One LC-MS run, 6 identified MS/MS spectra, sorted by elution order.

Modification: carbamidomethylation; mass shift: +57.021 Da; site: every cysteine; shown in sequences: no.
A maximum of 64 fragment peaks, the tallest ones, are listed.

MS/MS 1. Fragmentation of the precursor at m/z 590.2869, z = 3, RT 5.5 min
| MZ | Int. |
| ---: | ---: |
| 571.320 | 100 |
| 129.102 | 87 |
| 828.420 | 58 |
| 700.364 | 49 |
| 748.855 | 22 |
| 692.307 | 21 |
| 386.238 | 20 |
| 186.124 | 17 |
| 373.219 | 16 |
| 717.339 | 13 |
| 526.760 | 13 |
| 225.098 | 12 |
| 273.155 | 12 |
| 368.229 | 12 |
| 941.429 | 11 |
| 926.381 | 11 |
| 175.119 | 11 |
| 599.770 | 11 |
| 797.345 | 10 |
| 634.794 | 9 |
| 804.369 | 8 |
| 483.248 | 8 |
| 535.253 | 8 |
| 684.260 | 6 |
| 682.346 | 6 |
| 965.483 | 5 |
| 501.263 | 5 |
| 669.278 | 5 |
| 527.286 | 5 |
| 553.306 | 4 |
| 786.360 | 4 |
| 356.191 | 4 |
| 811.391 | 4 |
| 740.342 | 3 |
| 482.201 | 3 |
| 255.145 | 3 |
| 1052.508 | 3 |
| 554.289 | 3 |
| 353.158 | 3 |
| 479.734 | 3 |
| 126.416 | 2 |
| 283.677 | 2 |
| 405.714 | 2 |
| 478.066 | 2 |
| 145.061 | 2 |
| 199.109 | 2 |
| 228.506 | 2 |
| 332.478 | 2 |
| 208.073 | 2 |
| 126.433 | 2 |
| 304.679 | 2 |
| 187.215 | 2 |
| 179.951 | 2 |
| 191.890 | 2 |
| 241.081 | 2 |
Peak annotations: y1+ +R = 175.119 | y3+ +PT = 373.219 | y5+ +PT = 571.320 | y6+ +E = 700.364 | y7+ +Q = 828.420 | y8+ +H = 965.483 | y8++ = 483.248 | y9+ +S = 1052.508 | y9++ = 526.760 | y11++ +TD = 634.794 | y12++ +D = 692.307 | y13++ +L = 748.855 | b2+ +SG = 145.061 | b3+ +K = 273.155 | b4+ +L = 386.238 | b5+ +D = 501.263 | b7+ +TD = 717.339 | b8+ +S = 804.369 | b9+ +H = 941.429 | b10++ +Q = 535.253 | b11++ +E = 599.770 | y3-NH3+ = 356.191 | y5-H2O+ = 553.306 | y5-NH3+ = 554.289 | y6-H2O+ = 682.346 | y7-NH3+ = 811.391 | y7-H2O++ = 405.714 | y13-NH3++ = 740.342 | b3-H2O+ = 255.145 | b4-H2O+ = 368.229 | b8-H2O+ = 786.360 | int GK = 186.124 | int PT = 199.109 | int SH = 225.098 | int SHQ = 353.158 | int SHQE = 482.201
Ranking:
1. SGKLDTDSHQEPTPTR: 0.99

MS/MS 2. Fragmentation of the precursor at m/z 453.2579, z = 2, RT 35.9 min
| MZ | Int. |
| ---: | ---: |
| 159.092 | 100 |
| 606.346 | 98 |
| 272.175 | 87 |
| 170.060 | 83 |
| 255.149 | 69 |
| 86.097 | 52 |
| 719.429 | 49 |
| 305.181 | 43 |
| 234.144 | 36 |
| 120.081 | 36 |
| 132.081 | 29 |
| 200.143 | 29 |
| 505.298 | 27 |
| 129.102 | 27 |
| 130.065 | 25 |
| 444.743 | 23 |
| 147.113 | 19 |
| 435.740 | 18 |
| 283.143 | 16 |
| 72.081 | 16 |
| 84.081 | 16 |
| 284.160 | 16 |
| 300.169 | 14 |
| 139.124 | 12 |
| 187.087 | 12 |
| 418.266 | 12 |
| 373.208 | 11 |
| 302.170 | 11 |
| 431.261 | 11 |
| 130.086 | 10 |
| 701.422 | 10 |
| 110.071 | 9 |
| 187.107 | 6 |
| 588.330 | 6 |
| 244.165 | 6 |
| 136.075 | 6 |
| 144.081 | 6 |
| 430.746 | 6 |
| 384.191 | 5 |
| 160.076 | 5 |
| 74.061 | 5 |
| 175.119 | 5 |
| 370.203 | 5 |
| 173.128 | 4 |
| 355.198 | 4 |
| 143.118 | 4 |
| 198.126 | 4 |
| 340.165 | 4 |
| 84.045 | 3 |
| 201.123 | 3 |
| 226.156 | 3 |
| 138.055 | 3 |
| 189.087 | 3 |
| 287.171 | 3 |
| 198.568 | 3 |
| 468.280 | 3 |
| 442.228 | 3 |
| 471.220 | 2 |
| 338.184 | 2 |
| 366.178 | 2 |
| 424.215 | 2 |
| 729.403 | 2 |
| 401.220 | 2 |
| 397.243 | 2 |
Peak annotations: y1+ +K = 147.113 | y2+ +S = 234.144 | y3+ +A = 305.181 | y4+ +I = 418.266 | y5+ +S = 505.298 | y6+ +T = 606.346 | y7+ +L = 719.429 | b2+ +WL = 300.169 | b3+ +T = 401.220 | y1-H2O+ = 129.102 | y1-NH3+ = 130.086 | y3-H2O+ = 287.171 | y4-NH3++ = 201.123 | y6-H2O+ = 588.330 | y7-H2O+ = 701.422 | a2+ = 272.175 | parent-NH3++ = 444.743 | int TS = 189.087 | int LTS-H2O = 284.160 | int LTS = 302.170 | int TSIA = 373.208 | imm(T) = 74.061 | imm(K-NH3) = 84.081 | imm(L/I) = 86.097 | imm(W) = 159.092
Ranking:
1. WLTSIASK: 0.99

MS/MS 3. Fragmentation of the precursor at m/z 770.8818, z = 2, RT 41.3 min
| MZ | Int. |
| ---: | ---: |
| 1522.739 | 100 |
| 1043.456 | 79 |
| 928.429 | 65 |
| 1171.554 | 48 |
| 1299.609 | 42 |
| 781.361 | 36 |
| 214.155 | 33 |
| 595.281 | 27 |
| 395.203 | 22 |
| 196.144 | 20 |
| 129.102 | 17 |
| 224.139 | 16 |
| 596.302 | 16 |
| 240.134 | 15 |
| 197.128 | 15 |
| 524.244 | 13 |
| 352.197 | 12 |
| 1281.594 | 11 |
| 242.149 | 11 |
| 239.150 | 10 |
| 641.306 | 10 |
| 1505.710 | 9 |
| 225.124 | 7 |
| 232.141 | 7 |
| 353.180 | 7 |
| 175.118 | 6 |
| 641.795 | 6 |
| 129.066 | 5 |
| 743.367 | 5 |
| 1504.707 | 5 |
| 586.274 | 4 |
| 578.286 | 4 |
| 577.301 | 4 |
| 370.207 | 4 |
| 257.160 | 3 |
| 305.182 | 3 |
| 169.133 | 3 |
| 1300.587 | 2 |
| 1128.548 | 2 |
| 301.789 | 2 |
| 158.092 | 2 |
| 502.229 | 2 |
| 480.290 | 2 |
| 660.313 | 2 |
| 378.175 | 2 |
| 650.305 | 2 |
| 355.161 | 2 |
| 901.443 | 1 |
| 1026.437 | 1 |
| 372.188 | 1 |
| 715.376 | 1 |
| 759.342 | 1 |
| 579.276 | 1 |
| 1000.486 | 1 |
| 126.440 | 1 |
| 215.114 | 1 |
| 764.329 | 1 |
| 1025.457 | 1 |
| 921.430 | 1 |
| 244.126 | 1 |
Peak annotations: y1+ +R = 175.118 | y2+ +G = 232.141 | y3+ +Y = 395.203 | y4+ +E = 524.244 | y5+ +A = 595.281 | y6+ +W = 781.361 | y7+ +F = 928.429 | y8+ +D = 1043.456 | y9+ +K = 1171.554 | y9++ = 586.274 | y10+ +Q = 1299.609 | y10++ = 650.305 | b2+ +QI = 242.149 | b3+ +Q = 370.207 | y1-NH3+ = 158.092 | y2-NH3+ = 215.114 | y3-NH3+ = 378.175 | y6-NH3+ = 764.329 | y8-NH3+ = 1026.437 | y10-H2O+ = 1281.594 | y10-H2O++ = 641.306 | y10-NH3++ = 641.795 | b2-H2O+ = 224.139 | b2-NH3+ = 225.124 | b3-H2O+ = 352.197 | b3-NH3+ = 353.180 | b4-H2O+ = 480.290 | b5-NH3+ = 596.302 | b6-NH3+ = 743.367 | b6-NH3++ = 372.188 | b8-NH3+ = 1000.486 | b9-H2O+ = 1128.548 | a2+ = 214.155 | int QK = 257.160
Ranking:
1. QIQKDFWAEYGR: 0.99

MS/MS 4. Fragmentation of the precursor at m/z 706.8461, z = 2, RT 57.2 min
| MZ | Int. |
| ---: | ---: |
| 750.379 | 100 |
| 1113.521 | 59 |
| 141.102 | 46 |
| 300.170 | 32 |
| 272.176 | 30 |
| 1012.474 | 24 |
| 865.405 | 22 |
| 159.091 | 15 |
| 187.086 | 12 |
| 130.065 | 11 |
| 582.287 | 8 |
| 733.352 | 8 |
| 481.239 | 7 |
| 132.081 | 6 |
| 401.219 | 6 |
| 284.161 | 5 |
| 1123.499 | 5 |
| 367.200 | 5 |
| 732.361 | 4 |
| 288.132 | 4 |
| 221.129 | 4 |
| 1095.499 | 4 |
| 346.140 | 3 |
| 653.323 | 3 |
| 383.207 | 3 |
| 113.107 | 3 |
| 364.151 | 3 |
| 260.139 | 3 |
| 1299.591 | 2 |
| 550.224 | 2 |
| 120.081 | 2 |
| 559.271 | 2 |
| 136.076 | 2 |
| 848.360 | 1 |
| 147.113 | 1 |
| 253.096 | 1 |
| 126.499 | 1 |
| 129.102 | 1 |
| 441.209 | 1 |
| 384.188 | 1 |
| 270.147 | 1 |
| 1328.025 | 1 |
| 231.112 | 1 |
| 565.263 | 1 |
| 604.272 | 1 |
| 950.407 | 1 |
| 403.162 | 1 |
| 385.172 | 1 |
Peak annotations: y1+ +K = 147.113 | y3+ +GY = 367.200 | y4+ +N = 481.239 | y5+ +T = 582.287 | y6+ +A = 653.323 | y7+ +P = 750.379 | y8+ +D = 865.405 | y9+ +F = 1012.474 | y10+ +T = 1113.521 | y11+ +W = 1299.591 | b2+ +IW = 300.170 | b3+ +T = 401.219 | y1-H2O+ = 129.102 | y5-NH3+ = 565.263 | y7-H2O+ = 732.361 | y7-NH3+ = 733.352 | y10-H2O+ = 1095.499 | b3-H2O+ = 383.207 | a2+ = 272.176 | int WT-CO = 260.139 | int PAT = 270.147 | int WT = 288.132 | int TFD-H2O = 346.140 | int TFD = 364.151 | int PATN = 384.188 | int DPAT = 385.172 | int PATNG = 441.209 | int PATNGY = 604.272 | imm(F) = 120.081 | imm(Y) = 136.076 | imm(W) = 159.091
Ranking:
1. IWTFDPATNGYK: 0.99

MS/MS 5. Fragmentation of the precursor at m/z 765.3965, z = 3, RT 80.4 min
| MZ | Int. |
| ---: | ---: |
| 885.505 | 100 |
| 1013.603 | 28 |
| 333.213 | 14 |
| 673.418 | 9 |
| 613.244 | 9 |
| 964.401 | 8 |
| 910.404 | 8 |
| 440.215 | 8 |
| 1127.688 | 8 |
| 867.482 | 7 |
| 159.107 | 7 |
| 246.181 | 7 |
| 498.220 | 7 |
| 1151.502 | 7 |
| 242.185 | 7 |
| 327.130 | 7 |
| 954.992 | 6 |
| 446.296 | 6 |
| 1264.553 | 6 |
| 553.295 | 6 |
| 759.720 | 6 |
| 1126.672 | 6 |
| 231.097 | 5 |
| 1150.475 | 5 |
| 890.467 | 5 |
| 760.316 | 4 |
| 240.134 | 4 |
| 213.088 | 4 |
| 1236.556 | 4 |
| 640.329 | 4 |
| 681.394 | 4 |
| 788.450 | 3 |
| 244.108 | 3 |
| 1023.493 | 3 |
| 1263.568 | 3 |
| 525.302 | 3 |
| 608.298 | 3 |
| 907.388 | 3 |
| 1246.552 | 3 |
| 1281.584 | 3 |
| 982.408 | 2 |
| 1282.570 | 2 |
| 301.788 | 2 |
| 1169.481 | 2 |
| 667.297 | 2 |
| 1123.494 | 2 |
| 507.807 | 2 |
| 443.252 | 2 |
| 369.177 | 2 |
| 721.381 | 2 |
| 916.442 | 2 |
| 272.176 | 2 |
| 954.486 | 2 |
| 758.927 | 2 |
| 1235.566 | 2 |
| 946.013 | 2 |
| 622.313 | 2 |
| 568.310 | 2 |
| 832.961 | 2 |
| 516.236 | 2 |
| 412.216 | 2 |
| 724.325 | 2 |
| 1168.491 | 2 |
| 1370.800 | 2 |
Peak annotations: y2+ +VK = 246.181 | y3+ +S = 333.213 | y4+ +L = 446.296 | y6+ +NL = 673.418 | y7+ +D = 788.450 | y8+ +P = 885.505 | y8++ = 443.252 | y9+ +K = 1013.603 | y10+ +L = 1126.672 | y13++ +FGW = 758.927 | y16++ +EDF = 954.486 | b4+ = 516.236 | b8+ = 982.408 | b9+ +W = 1168.491 | b10+ +L = 1281.584 | y8-H2O+ = 867.482 | b3-H2O+ = 369.177 | b4-H2O+ = 498.220 | b5-H2O+ = 613.244 | b6-H2O+ = 760.316 | b7-H2O+ = 907.388 | b8-H2O+ = 964.401 | b9-H2O+ = 1150.475 | b10-H2O+ = 1263.568 | b10-NH3+ = 1264.553 | b15-NH3++ = 916.442 | a2+ = 231.097 | parent-NH3+++ = 759.720 | int PD = 213.088 | int LK = 242.185 | int GW = 244.108 | int PDN = 327.130 | int PDNL = 440.215 | int PDNLL = 553.295 | int PDNLLS = 640.329
Ranking:
1. EEKEDFFGWLKPDNLLSVK: 0.99

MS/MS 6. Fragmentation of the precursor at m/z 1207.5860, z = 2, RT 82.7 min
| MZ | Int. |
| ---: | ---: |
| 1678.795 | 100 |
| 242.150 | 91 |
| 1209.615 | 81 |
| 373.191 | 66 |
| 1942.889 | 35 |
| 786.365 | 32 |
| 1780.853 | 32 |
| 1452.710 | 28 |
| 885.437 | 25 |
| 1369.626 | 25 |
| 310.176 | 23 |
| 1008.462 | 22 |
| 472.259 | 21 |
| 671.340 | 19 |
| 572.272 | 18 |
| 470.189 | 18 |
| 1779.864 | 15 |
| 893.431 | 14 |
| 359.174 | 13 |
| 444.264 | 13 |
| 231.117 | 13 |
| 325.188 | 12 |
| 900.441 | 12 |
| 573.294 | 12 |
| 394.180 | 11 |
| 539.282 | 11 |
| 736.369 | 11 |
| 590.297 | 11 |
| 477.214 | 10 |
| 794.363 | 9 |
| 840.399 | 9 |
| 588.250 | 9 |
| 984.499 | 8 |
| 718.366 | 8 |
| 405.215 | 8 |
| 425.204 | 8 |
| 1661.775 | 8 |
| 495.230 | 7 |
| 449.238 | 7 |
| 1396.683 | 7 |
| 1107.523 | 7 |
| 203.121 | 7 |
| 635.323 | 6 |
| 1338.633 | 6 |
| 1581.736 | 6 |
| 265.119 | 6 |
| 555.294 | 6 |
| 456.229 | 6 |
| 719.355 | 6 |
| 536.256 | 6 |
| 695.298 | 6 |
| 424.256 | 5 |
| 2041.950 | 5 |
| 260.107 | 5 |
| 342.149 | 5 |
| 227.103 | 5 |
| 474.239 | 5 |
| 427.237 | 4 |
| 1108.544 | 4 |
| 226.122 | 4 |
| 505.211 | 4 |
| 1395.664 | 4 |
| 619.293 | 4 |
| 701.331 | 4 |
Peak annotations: y2+ +YK = 310.176 | y3+ +D = 425.204 | y4+ +F = 572.272 | y5+ +V = 671.340 | y6+ +D = 786.365 | y7+ +V = 885.437 | y8+ +V = 984.499 | y10+ +PQ = 1209.615 | y12+ +GE = 1395.664 | y13+ +G = 1452.710 | y14+ +E = 1581.736 | y15+ +P = 1678.795 | y16+ +T = 1779.864 | y17+ +Y = 1942.889 | b2+ +LQ = 242.150 | b3+ +M = 373.191 | b4+ +V = 472.259 | b5+ +Y = 635.323 | b6+ +T = 736.369 | y15-NH3+ = 1661.775 | b6-H2O+ = 718.366 | a4+ = 444.264 | int MV-CO = 203.121 | int PE = 227.103 | int MV = 231.117 | int QM = 260.107 | int YT = 265.119 | int PQV = 325.188 | int QMV = 359.174 | int MVY = 394.180 | int PQVV = 424.256 | int PEGGE = 470.189 | int MVYT = 495.230 | int PQVVD = 539.282
Ranking:
1. LQMVYTPEGGEPQVVDVFDYK: 0.99

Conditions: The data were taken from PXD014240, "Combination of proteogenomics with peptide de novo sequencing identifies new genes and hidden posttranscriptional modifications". Sample: Sordaria macrospora. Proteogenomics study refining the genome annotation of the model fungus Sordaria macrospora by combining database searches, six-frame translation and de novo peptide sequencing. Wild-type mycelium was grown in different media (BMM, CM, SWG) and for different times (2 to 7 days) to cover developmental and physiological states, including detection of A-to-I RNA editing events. The sample: strain: R19027 (wild type); genotype: wild type; genome: PRJNA391581; material: mycelium; time: 7 days; medium: BMM liquid medium; method: trypsin digestion, pH 8. The proteins underwent trypsin digestion.